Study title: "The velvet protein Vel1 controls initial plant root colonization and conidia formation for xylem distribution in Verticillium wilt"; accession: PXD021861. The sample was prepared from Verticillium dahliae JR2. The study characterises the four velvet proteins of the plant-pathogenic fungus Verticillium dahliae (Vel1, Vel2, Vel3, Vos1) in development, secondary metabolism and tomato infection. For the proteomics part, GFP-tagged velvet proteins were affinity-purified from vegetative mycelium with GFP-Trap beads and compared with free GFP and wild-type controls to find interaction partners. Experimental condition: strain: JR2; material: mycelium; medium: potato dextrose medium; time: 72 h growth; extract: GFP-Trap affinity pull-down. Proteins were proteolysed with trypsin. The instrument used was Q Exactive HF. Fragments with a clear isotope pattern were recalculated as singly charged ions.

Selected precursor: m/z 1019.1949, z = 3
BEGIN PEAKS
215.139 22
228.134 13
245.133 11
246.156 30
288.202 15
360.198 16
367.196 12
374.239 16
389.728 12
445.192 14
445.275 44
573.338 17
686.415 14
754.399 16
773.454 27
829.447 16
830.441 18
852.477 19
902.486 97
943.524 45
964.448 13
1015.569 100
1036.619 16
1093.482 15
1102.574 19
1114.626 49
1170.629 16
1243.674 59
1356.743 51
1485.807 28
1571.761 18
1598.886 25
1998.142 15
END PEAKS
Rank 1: VANGSGSEQDIAEAKIELEVLESLQANLK
Chance of being right: 90%
Other contenders: none close
Elemental formula: C130H219N35O49; Calculated mass: 3054.5721 Da; Mass error: -3.0 ppm; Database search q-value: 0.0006
Ions assigned: {"y3+": 374.24, "y4+": 445.28, "y5+": 573.34, "y6+": 686.42, "y7+": 773.45, "y8+": 902.49, "y9+": 1015.57, "y10+": 1114.63, "y11+": 1243.67, "y12+": 1356.74, "y13+": 1485.81, "y14+": 1598.89, "y18+": 1998.14, "int(NL)": 228.13}